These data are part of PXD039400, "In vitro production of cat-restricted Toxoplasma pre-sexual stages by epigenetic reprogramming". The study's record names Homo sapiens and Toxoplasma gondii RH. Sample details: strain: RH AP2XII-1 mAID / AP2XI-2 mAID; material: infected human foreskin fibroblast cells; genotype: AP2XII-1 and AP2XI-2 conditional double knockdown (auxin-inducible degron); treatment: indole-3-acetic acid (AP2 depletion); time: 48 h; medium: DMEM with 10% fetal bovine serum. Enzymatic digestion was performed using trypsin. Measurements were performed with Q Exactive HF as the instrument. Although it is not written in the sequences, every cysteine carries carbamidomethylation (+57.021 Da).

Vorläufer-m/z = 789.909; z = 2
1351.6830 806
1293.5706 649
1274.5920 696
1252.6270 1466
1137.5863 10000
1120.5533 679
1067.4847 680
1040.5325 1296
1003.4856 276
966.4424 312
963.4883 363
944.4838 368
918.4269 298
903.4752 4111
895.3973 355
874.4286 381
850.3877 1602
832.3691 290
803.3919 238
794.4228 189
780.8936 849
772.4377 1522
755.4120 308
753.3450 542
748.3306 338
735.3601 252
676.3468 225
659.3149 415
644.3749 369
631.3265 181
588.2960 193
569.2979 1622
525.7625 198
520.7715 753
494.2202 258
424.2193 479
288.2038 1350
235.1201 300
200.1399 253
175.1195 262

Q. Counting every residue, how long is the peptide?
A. 13 residues.

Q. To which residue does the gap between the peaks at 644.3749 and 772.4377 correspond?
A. The interval measures 128.0628 and matches glutamine (Q), residue mass 128.0586.

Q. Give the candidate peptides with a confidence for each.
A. QVVDPHMQLQDIR, almost certain

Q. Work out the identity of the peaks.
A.
175.1195 y1
200.1399 a2
235.1201 int(PH)
288.2038 y2
424.2193 b4-H2O
494.2202 int(PHMQ)
520.7715 y8 2+
569.2979 y9 2+
644.3749 y5
659.3149 b6-NH3
676.3468 b6
735.3601 int(PHMQLQ)
755.4120 y6-NH3
772.4377 y6
903.4752 y7
1040.5325 y8
1120.5533 y9-NH3
1137.5863 y9
1274.5920 b11-NH3
1351.6830 y11